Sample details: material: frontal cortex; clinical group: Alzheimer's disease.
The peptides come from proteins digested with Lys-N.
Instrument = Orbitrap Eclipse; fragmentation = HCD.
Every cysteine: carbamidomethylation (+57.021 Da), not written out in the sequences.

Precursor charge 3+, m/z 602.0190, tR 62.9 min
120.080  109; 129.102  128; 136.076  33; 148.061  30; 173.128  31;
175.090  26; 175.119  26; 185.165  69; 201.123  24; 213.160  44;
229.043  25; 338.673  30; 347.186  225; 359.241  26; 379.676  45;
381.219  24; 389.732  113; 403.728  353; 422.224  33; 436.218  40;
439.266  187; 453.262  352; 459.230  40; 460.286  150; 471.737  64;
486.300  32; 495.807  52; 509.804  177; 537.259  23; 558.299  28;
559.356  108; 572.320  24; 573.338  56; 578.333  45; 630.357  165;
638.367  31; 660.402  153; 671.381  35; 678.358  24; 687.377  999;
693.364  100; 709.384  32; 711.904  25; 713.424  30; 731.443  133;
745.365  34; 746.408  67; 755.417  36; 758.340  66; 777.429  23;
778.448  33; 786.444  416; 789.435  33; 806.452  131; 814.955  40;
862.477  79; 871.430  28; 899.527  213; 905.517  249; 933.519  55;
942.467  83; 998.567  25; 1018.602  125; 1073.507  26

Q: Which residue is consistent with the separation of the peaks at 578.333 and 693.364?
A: The difference is 115.031, which corresponds to aspartate (D), residue mass 115.027.

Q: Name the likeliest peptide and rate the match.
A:
#1 KAQIHDLVLVGGSTRIP [0.99]

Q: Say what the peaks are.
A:
185.165	internal LV-28
213.160	internal LV
338.673	b6-17^2
347.186	b6^2
403.728	b7^2
453.262	b8^2
486.300	y4
509.804	b9^2
573.338	y5
578.333	b5
630.357	y6
687.377	y7
693.364	b6
786.444	y8
806.452	b7
899.527	y9
905.517	b8
1018.602	b9

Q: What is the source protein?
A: Heat shock 70 kDa protein 1A (HSPA1A, P0DMV8), residues 328 to 344.

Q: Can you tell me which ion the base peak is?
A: Ion: y7. m/z: 687.377. Corresponds to the last 7 residues (GGSTRIP), charge 1+.

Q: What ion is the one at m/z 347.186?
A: You are looking at b6^2 at m/z 347.186, which corresponds to the first 6 residues (KAQIHD), charge 2+.